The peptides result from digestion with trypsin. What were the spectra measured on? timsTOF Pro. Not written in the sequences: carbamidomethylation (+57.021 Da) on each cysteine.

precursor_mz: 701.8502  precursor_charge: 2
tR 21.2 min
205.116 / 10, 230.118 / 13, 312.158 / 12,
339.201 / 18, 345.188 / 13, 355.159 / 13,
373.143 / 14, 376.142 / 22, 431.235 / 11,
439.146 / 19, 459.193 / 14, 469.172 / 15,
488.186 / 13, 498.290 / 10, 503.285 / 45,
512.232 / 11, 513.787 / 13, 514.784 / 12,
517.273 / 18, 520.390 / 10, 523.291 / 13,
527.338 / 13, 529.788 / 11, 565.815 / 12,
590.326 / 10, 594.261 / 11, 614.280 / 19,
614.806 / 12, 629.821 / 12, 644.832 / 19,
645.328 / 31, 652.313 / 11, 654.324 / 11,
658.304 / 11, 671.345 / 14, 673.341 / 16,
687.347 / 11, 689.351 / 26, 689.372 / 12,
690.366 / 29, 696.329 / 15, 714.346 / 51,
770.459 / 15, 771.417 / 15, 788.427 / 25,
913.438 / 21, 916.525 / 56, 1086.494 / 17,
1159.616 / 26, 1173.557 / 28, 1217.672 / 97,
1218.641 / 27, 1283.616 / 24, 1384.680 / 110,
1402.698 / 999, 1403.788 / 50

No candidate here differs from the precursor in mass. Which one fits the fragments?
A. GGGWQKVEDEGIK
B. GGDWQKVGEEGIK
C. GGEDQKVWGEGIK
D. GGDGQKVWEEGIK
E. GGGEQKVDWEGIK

C
b and y ions that find a matching peak: 3 for A, 3 for B, 10 for C, 3 for D and 3 for E.

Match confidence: secure, 99%
Peak identities:
mz,ion
503.285,y(5)
689.372,y(6)
345.188,y(6)^2+
788.427,y(7)
916.525,y(8)
1159.616,y(10)
644.832,y(11)^2+
673.341,y(12)^2+
714.346,b(7)
1086.494,b(10)
671.345,y(6)-H2O
771.417,y(7)-NH3
513.787,y(9)-H2O^2+
469.172,b(5)-H2O
696.329,b(7)-H2O
1402.698,parent